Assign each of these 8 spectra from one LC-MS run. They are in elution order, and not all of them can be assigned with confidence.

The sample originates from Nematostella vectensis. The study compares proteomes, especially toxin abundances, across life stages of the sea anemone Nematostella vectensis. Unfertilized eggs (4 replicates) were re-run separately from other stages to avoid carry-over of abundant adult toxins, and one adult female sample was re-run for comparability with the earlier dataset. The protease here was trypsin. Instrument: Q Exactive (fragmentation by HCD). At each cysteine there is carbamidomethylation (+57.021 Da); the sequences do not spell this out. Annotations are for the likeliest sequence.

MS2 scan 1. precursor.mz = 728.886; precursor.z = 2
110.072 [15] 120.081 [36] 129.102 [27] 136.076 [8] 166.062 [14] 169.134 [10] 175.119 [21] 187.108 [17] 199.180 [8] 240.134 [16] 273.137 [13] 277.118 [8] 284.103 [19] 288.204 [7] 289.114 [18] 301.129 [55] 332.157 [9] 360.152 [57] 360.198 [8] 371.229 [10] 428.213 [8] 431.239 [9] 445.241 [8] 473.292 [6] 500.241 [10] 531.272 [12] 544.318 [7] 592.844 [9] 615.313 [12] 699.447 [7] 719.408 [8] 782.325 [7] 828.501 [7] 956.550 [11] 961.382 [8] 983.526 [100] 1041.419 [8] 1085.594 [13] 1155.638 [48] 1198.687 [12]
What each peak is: 175.119 = y1, 288.204 = y2, 1155.638 = y10, 301.129 = b2, 273.137 = a2, 110.072 = imm(H), 136.076 = imm(Y)
Proposed sequence: YHPVDIENTVIR isolated at M+1
Estimated probability: 65%

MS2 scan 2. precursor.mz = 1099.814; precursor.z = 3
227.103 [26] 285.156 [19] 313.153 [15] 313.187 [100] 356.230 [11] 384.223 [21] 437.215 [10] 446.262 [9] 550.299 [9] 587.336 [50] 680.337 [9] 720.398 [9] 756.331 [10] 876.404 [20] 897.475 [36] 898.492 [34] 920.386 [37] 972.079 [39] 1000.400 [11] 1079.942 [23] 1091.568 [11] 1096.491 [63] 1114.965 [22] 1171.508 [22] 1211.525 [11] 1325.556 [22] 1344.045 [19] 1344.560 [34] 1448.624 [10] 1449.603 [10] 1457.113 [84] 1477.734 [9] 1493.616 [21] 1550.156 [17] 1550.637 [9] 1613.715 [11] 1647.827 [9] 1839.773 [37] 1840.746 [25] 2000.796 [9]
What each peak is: 587.336 = y5, 876.404 = y7, 1096.491 = y9, 1211.525 = y10, 1325.556 = y11, 1613.715 = y13, 1839.773 = y15, 920.386 = y15++, 1000.400 = y16++, 1114.965 = y19++, 1171.508 = y20++, 1344.045 = y23++, 1457.113 = y25++, 313.187 = b3, 384.223 = b4, 356.230 = a4, 227.103 = int(PE), 285.156 = int(VNA)
Proposed sequence: VVNAPEGCQLASACPECKNDGYCEPLMAR isolated at M+1
Estimated probability: 90%

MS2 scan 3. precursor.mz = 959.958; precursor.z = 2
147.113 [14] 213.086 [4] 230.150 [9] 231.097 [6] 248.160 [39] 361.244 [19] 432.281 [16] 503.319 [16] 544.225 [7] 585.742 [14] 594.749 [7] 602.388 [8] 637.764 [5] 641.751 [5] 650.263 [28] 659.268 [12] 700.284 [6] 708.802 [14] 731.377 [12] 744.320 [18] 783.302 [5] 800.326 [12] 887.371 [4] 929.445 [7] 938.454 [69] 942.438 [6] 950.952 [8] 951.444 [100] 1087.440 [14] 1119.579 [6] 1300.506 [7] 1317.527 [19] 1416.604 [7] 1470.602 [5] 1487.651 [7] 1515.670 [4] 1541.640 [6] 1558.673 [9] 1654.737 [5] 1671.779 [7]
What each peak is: 147.113 = y1, 248.160 = y2, 361.244 = y3, 432.281 = y4, 503.319 = y5, 602.388 = y6, 1119.579 = y11, 731.377 = y14++, 800.326 = b7, 887.371 = b8, 1087.440 = b10, 544.225 = b10++, 594.749 = b11++, 1317.527 = b12, 659.268 = b12++, 1416.604 = b13, 708.802 = b13++, 1487.651 = b14, 744.320 = b14++, 1558.673 = b15, 230.150 = y2-H2O, 783.302 = b7-NH3, 585.742 = b11-H2O++, 1300.506 = b12-NH3, 650.263 = b12-H2O++, 700.284 = b13-NH3++, 1470.602 = b14-NH3, 1541.640 = b15-NH3, 1654.737 = b16-NH3, 950.952 = prec-H2O++, 951.444 = prec-NH3++, 213.086 = int(ET-H2O), 231.097 = int(ET)
Proposed sequence: [Carbamyl]-NANDRADSAETEVAALTK
Estimated probability: 35%

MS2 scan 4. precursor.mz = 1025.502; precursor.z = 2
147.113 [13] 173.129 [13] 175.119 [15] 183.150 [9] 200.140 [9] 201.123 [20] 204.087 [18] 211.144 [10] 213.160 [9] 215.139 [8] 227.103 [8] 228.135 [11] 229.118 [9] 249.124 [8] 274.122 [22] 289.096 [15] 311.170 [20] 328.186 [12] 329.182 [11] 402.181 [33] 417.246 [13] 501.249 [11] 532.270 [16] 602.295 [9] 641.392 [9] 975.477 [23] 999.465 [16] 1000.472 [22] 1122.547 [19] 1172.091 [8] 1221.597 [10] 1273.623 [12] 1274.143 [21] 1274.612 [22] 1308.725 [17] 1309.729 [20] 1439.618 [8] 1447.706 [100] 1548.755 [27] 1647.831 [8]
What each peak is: 175.119 = y1, 417.246 = y3, 532.270 = y4, 975.477 = y9, 1122.547 = y10, 1447.706 = y13, 1548.755 = y14, 1647.831 = y15, 274.122 = b2, 402.181 = b3, 501.249 = b4, 602.295 = b5, 173.129 = int(VT-CO), 200.140 = int(QV-CO), 201.123 = int(VT), 227.103 = int(PE), 228.135 = int(QV), 229.118 = int(EV), 289.096 = int(CQ), 311.170 = int(QVT-H2O), 329.182 = int(QVT)
Proposed sequence: LCQVTPEVFGSLADDIER isolated at M+1
Estimated probability: 99%

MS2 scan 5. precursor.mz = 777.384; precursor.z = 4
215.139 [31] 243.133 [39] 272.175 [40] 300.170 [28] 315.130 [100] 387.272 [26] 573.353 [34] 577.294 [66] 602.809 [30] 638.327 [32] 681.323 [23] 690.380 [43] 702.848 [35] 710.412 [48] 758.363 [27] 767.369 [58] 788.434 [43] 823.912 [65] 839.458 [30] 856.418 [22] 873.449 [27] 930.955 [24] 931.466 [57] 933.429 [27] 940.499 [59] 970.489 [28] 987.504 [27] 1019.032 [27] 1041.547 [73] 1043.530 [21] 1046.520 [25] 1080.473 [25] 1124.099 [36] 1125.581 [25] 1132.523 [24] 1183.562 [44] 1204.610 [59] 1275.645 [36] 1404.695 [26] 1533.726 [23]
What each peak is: 387.272 = y3, 573.353 = y4, 710.412 = y5, 839.458 = y6, 940.499 = y7, 1041.547 = y8, 1204.610 = y9, 602.809 = y9++, 1275.645 = y10, 638.327 = y10++, 1404.695 = y11, 702.848 = y11++, 1533.726 = y12, 767.369 = y12++, 823.912 = y13++, 873.449 = y14++, 930.955 = y15++, 987.504 = y16++, 315.130 = b3, 856.418 = b8, 1132.523 = b10, 758.363 = y12-H2O++, 215.139 = int(EI-CO), 243.133 = int(EI), 272.175 = int(WL-CO), 300.170 = int(WL)
Proposed sequence: NAEIGNKEFELDVLEEAYTTEHWLVR isolated at M+1
Estimated probability: 99%

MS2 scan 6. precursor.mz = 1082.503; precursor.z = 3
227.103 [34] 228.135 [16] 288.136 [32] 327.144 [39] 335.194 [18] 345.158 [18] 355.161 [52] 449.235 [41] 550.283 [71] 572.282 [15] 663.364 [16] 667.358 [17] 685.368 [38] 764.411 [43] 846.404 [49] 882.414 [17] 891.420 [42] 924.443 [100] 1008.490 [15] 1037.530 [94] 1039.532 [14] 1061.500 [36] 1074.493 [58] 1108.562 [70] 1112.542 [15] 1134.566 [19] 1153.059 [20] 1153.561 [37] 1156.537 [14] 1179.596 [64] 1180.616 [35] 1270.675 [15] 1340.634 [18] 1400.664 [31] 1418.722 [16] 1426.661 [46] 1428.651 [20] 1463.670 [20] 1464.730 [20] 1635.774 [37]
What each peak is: 335.194 = y3, 449.235 = y4, 550.283 = y5, 663.364 = y6, 764.411 = y7, 924.443 = y8, 1037.530 = y9, 1108.562 = y10, 1179.596 = y11, 1426.661 = y13, 345.158 = b3, 572.282 = b6, 685.368 = b7, 1463.670 = b13, 882.414 = y16-NH3++, 327.144 = b3-H2O, 667.358 = b7-H2O, 227.103 = int(PE), 228.135 = int(LGG), 355.161 = int(PEQ)
Proposed sequence: ASWLGGIWNFSEDPEQSCAALCTITNTSK isolated at M+2
Estimated probability: 90%
Runners-up: ASWLGGIWNFSEDPEQ[Deamidated]SCAALCTITNTSK isolated at M+1, 5%

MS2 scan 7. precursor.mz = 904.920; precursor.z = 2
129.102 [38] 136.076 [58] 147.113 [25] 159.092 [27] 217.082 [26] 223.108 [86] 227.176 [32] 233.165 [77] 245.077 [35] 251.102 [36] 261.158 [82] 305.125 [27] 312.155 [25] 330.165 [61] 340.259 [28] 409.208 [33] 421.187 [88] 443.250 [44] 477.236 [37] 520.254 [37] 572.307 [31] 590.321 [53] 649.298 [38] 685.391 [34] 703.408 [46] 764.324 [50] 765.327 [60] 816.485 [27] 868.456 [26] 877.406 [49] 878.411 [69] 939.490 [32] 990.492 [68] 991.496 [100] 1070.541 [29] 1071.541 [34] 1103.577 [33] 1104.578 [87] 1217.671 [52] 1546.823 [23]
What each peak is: 147.113 = y1, 409.208 = y3, 868.456 = y7, 939.490 = y8, 1070.541 = y9, 251.102 = b2, 129.102 = y1-H2O, 223.108 = a2, 136.076 = imm(Y), 1071.541 = y9 isotope
Proposed sequence: SYEDELMAAFQIFDK isolated at M+2
Estimated probability: 90%

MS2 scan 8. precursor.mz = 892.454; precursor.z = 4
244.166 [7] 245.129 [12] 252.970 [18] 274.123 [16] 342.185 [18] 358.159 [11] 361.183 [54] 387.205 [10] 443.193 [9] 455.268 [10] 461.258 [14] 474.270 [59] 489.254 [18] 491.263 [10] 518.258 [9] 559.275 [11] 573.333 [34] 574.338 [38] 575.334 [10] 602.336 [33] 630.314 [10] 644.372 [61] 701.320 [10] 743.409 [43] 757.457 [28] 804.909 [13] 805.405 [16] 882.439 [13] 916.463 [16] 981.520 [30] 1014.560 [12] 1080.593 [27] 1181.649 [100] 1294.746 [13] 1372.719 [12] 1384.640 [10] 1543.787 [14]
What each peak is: 361.183 = y3, 474.270 = y4, 573.333 = y5, 644.372 = y6, 757.457 = y7, 1014.560 = y9, 1543.787 = y14, 882.439 = b8, 981.520 = b9, 491.263 = b9++, 1080.593 = b10, 804.909 = b15++, 358.159 = int(DLE), 574.338 = y5 isotope, 805.405 = b15++ isotope
Proposed sequence: VNSLTHMVVVVEDNAAENVTADLEEQLAVLGER isolated at M+2
Estimated probability: 85%